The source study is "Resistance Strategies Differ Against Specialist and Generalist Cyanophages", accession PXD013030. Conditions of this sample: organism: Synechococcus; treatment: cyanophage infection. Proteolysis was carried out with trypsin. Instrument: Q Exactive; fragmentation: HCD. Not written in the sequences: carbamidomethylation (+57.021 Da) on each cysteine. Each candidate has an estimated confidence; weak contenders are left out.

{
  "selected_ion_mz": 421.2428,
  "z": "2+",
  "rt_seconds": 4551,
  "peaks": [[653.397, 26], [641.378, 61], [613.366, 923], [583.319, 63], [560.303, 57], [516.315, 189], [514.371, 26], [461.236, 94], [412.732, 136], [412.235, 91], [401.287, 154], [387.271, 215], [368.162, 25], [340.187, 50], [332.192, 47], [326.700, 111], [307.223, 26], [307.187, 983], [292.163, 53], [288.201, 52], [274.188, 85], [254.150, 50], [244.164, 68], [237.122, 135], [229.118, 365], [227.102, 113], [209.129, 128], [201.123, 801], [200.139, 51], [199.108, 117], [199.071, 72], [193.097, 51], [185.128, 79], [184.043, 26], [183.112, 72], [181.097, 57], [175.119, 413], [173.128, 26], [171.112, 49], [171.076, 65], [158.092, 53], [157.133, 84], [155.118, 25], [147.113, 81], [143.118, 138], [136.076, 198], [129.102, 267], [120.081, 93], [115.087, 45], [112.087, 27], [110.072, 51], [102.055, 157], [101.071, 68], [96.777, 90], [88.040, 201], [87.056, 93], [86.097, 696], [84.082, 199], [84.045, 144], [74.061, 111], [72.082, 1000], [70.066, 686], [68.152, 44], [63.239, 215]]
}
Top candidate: VEPELVR
Est. probability: 95%
Close rivals: -
PTMs: none
Theoretical neutral mass: 840.4705 Da
Precursor error: +0.6 ppm
Matched intensity: 66%
Cleavages seen: 5 of 6
Residues whose order the peaks leave open: V1-E2
Marked peaks: 175.119 (y1 +R); 274.188 (y2 +V); 387.271 (y3 +L); 516.315 (y4 +E); 613.366 (y5 +P); 307.187 (y5++); 229.118 (b2 +VE); 158.092 (y1-NH3); 201.123 (a2); 412.235 (p-H2O++); 412.732 (p-NH3++); 199.108 (int. EP-CO); 227.102 (int. EP); 340.187 (int. PEL); 70.066 (imm. P); 72.082 (imm. V); 84.045 (imm. E-H2O); 86.097 (imm. L/I); 102.055 (imm. E); 112.087 (imm. R-NH3)